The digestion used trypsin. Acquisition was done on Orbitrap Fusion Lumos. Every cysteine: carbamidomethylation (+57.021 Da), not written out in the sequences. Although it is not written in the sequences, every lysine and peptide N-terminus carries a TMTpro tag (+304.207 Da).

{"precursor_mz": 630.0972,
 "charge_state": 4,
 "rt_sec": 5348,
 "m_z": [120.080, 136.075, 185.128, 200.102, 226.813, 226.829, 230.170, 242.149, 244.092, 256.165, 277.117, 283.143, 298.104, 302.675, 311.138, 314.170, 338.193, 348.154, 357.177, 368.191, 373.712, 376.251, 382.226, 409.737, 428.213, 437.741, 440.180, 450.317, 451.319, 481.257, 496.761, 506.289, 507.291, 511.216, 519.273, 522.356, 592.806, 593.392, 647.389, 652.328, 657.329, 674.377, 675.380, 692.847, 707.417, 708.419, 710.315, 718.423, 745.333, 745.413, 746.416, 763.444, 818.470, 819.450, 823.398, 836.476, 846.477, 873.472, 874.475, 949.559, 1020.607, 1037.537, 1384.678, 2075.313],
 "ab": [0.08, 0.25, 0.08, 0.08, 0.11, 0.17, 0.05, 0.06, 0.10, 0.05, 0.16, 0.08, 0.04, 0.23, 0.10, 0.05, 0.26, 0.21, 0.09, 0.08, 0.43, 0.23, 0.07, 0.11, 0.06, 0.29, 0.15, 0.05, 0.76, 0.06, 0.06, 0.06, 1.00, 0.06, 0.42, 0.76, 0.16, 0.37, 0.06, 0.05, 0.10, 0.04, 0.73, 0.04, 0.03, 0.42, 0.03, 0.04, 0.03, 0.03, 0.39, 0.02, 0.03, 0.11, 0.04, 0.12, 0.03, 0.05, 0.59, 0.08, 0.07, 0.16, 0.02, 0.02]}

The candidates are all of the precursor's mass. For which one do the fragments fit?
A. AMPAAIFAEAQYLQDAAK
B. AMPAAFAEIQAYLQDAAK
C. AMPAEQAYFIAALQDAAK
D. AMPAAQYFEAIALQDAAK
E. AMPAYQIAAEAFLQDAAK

D; AMPAAQYFEAIALQDAAK.

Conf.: 99%
Assignments: {"451.319": "y1", "522.356": "y2", "593.392": "y3", "708.419": "y4", "836.476": "y5", "949.559": "y6", "1020.607": "y7", "376.251": "b1", "507.291": "b2", "675.380": "b4", "746.416": "b5", "874.475": "b6", "1037.537": "b7", "1384.678": "b10", "818.470": "y5-H2O", "819.450": "y5-NH3", "409.737": "y5-H2O 2+", "647.389": "a4", "718.423": "a5", "846.477": "a6", "185.128": "internal AI", "200.102": "internal AQ", "242.149": "internal LQ", "244.092": "internal QD", "256.165": "internal AIA", "277.117": "internal FE", "283.143": "internal YF-CO", "311.138": "internal YF", "314.170": "internal EAI", "348.154": "internal FEA", "357.177": "internal LQD", "368.191": "internal PAAQ", "428.213": "internal ALQD", "440.180": "internal YFE", "511.216": "internal YFEA", "120.080": "immonium F", "136.075": "immonium Y"}